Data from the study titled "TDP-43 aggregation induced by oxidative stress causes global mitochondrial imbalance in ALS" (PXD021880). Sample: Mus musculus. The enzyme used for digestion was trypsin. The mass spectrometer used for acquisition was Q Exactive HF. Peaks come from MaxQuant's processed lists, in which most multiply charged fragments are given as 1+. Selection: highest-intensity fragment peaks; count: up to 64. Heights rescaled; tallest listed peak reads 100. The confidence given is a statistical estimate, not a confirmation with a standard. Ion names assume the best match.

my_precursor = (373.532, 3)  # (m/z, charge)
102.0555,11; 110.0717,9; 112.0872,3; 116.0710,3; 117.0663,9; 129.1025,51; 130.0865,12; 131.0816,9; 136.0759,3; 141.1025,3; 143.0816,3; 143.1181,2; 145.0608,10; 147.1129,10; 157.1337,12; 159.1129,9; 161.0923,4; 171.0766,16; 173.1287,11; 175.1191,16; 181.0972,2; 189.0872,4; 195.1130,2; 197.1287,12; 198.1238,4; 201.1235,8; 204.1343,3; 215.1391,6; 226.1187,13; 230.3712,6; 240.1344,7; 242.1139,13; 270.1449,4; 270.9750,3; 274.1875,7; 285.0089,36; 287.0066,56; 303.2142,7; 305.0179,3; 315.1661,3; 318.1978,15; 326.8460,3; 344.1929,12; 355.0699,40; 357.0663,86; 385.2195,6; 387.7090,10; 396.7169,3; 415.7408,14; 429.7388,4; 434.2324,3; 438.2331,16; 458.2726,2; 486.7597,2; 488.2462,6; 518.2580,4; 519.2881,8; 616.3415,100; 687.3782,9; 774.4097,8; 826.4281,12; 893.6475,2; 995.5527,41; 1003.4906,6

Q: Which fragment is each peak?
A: 147.1129 y1; 303.2142 y2; 519.2881 y4; 616.3415 y5; 687.3782 y6; 344.1929 y6^2+; 774.4097 y7; 387.7090 y7^2+; 438.2331 y8^2+; 145.0608 b2; 129.1025 y1-H2O; 130.0865 y1-NH3; 226.1187 b3-H2O; 117.0663 a2; 270.1449 internal APT; 112.0872 immonium R-NH3

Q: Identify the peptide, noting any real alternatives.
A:
1. GSVTSAPTDRK	0.99

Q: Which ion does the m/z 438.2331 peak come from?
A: Identity of m/z 438.2331: y8^2+ - the last 8 residues (TSAPTDRK), charge 2+.

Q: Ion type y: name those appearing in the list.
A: y1, y2, y4, y5, y6, y7 and y8.

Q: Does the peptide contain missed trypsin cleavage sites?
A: 1, namely after R10.